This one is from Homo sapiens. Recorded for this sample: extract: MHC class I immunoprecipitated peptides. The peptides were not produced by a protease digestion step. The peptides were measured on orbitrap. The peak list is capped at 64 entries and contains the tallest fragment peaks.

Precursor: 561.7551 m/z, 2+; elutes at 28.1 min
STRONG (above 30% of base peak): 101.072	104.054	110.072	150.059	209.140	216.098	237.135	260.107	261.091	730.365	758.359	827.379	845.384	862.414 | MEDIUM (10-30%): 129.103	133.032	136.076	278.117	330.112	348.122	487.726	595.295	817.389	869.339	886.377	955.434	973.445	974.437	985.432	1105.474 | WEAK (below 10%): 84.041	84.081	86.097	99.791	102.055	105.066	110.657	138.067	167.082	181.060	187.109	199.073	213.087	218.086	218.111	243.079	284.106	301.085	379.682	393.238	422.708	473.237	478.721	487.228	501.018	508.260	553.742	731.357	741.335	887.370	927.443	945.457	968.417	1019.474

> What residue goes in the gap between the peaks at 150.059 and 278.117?
Gap 128.058: glutamine (Q), residue mass 128.059.

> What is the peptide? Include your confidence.
HVRDSYSQM
Est. probability: 0.99

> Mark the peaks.
150.059: y1, 278.117: y2, 886.377: y7, 985.432: y8, 237.135: b2, 393.238: b3, 508.260: b4, 595.295: b5, 758.359: b6, 379.682: b6^2, 845.384: b7, 973.445: b8, 487.228: b8^2, 260.107: y2-H2O, 261.091: y2-NH3, 348.122: y3-NH3, 869.339: y7-NH3, 968.417: y8-NH3, 741.335: b6-NH3, 827.379: b7-H2O, 955.434: b8-H2O, 478.721: b8-NH3^2, 209.140: a2, 730.365: a6, 817.389: a7, 945.457: a8, 216.098: internal-SQ, 101.072: immonium Q, 104.054: immonium M, 110.072: immonium H, 136.076: immonium Y

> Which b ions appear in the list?
b2, b3, b4, b5, b6, b7 and b8.

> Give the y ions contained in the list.
y1, y2, y7 and y8.